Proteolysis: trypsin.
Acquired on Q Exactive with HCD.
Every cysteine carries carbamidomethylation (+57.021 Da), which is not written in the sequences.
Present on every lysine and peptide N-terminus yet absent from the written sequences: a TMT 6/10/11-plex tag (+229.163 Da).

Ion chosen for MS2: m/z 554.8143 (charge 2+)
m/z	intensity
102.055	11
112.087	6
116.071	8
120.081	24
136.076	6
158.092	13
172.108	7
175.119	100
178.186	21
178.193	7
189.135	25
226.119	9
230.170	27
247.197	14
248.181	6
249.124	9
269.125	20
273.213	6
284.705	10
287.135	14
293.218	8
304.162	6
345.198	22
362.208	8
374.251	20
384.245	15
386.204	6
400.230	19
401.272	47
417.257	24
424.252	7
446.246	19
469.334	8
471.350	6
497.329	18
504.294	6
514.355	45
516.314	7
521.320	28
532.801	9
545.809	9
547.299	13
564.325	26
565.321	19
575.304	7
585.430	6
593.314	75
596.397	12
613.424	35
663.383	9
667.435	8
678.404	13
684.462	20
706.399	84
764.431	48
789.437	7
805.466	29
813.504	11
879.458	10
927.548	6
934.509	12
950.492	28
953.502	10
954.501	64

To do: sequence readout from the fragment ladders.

Precursor m/z 554.8143 at 2+ works out to 1107.614 Da neutral mass.

The y ions, taken from the C-terminus, build up from water plus a proton (19.018):
y1 175.119: +156.101 = R
y2 304.162: +129.043 = E
y4 516.314: +212.152 = a gap (could be L/I + V, in either order)
y5 663.383: +147.069 = F
y6 764.431: +101.048 = T
Subtract the last y ion from the whole peptide (MH+): 344.19 = D with the terminal +229.16

b ladder as read from the N-terminus, with a proton (1.007) as the base:
b1 345.198: +344.191 = D with the terminal +229.16
b2 446.246: +101.048 = T
b3 593.314: +147.068 = F
b4 706.399: +113.085 = L/I
b5 805.466: +99.067 = V
b6 934.509: +129.043 = E
Interval from the last b ion to the full peptide (MH+ less H2O): 156.10 = R

DTFLVER is the matched peptide, and its calculated mass is 1107.613 Da. Caveat: nothing in these steps tells L from I.

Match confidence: 0.99
Ions assigned: y1 (175.119) | b4 (706.399) | b3 (593.314) | y6 (764.431) | b5 (805.466) | whole tag (230.170) | F immonium (120.081) | b1 (345.198) | b2 (446.246) | a3 (565.321) | y2-NH3 (287.135) | y1-NH3 (158.092) | a4 (678.404) | b6 (934.509) | E immonium (102.055) | y5 (663.383) | parent-H2O++ (545.809) | int TF (249.124) | int TFL (362.208) | b3-H2O (575.304) | y4 (516.314) | y2 (304.162) | y3-NH3 (386.204) | R-NH3 immonium (112.087)